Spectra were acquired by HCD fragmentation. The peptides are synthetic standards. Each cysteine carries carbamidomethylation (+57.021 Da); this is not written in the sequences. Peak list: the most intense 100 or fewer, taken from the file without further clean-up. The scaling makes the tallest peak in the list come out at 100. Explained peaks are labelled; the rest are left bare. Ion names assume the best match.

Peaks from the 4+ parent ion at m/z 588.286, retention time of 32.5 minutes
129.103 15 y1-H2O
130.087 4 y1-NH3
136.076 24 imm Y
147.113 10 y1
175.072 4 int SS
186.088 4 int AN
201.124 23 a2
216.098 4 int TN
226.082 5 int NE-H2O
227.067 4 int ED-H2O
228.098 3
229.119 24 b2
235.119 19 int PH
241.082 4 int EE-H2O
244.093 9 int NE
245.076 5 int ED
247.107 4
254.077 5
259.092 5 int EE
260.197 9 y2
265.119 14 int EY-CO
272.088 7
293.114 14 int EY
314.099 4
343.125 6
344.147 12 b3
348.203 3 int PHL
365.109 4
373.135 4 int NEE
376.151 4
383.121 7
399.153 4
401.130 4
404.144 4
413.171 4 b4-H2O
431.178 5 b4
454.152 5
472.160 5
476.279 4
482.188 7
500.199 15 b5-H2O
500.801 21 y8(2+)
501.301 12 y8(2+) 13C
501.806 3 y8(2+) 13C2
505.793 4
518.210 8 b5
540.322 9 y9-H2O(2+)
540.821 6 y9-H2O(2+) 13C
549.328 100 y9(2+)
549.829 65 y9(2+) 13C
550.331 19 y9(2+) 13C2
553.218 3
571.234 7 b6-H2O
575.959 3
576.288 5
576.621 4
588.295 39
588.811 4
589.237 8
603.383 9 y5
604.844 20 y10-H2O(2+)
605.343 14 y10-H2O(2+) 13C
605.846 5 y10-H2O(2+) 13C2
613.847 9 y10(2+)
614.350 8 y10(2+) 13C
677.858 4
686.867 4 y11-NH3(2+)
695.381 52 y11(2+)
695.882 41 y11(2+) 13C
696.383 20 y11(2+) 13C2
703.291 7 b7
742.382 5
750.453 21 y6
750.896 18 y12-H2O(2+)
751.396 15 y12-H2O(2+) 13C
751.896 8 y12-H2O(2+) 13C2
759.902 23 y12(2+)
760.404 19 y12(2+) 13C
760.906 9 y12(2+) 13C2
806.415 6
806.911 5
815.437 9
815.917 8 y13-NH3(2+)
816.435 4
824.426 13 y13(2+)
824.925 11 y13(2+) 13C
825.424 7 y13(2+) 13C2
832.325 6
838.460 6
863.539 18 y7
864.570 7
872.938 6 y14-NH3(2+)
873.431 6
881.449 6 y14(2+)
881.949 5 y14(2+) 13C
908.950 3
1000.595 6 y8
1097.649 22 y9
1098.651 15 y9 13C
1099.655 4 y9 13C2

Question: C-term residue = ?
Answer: K, lysine.

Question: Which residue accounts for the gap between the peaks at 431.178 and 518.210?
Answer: The step is 87.032; serine (S) has residue mass 87.032 and matches it.

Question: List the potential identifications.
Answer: {"VEDSSANEEYEPHLFTNKLK": "very high, 99%"}

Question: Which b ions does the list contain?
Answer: b2, b3, b4, b5 and b7.